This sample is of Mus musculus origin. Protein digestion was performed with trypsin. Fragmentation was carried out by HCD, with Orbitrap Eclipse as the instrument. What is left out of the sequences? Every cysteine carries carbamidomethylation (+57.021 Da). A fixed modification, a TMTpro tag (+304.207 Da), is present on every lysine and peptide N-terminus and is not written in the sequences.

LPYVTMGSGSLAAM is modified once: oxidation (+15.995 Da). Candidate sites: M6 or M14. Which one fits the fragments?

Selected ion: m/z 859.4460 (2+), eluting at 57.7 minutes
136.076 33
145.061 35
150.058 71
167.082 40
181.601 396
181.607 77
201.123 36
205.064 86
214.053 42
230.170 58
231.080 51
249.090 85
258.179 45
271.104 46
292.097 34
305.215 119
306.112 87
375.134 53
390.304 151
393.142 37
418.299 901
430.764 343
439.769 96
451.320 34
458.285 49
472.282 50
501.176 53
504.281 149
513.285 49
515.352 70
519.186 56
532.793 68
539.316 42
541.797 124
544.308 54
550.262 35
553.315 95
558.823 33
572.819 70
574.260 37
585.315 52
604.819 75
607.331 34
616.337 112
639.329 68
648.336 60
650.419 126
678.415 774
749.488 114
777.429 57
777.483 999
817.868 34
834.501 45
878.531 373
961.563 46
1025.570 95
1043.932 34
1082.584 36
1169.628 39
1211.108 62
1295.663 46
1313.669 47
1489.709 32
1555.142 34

M6, not M14, is consistent with y1 at 150.058, b6 at 1025.570 and b10 at 1313.669. The peptide is LPYVTM[+15.9949]GSGSLAAM, with the modification on M6.

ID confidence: 99%
Peak assignments:
* 150.06 = y1
* 418.30 = b1
* 515.35 = b2
* 678.42 = b3
* 777.48 = b4
* 878.53 = b5
* 1025.57 = b6
* 1082.58 = b7
* 1169.63 = b8
* 1313.67 = b10
* 961.56 = b6-CH4SO
* 1295.66 = b10-H2O
* 390.30 = a1
* 650.42 = a3
* 749.49 = a4
* 145.06 = int(GS)
* 201.12 = int(VT)
* 205.06 = int(M[+15.9949]G)
* 231.08 = int(TM[+15.9949]-H2O)
* 249.09 = int(TM[+15.9949])
* 292.10 = int(M[+15.9949]GS)
* 306.11 = int(TM[+15.9949]G)
* 393.14 = int(TM[+15.9949]GS)
* 136.08 = Imm-Y
* 305.22 = tag ion